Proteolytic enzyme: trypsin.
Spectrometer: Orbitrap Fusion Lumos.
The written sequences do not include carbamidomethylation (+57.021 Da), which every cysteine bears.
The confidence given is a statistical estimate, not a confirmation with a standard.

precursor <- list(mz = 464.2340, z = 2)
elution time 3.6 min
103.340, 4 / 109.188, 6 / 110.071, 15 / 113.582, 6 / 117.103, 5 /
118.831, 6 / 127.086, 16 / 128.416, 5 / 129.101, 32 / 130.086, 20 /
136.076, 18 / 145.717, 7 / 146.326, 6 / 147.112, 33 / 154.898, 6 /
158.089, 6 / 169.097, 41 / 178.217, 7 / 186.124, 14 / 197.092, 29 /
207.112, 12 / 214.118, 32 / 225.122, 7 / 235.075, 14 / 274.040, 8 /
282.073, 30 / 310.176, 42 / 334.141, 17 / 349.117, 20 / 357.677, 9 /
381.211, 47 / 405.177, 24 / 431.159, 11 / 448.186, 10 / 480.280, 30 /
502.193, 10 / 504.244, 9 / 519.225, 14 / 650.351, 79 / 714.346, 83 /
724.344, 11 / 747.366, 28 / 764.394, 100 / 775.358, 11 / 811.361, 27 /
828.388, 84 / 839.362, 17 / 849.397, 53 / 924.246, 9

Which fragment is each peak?
147.112 is y1 +K; 310.176 is y2 +Y; 381.211 is y3 +A; 480.280 is y4 +V; 714.346 is y6 +SM(+15.99); 357.677 is y6(2+); 828.388 is y7 +N; 214.118 is b2 +VN; 448.186 is b4 +SM(+15.99); 129.101 is y1-H2O; 130.086 is y1-NH3; 650.351 is y6-CH4SO; 764.394 is y7-CH4SO; 811.361 is y7-NH3; 197.092 is b2-NH3; 431.159 is b4-NH3; 186.124 is a2; 235.075 is internal SM(+15.99); 334.141 is internal SM(+15.99)V; 349.117 is internal NSM(+15.99); 405.177 is internal SM(+15.99)VA; 136.076 is imm. Y

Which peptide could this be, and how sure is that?
VNSM(+15.99)VAYK
Conf.: very high
Not ruled out: -

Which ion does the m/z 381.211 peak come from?
At m/z 381.211 the ion is y3, which denotes the last 3 residues (AYK), charge 1+.

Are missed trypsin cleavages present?
It has none.

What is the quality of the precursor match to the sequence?
Using the theoretical m/z of 464.2339, one obtains an error of +0.3 ppm.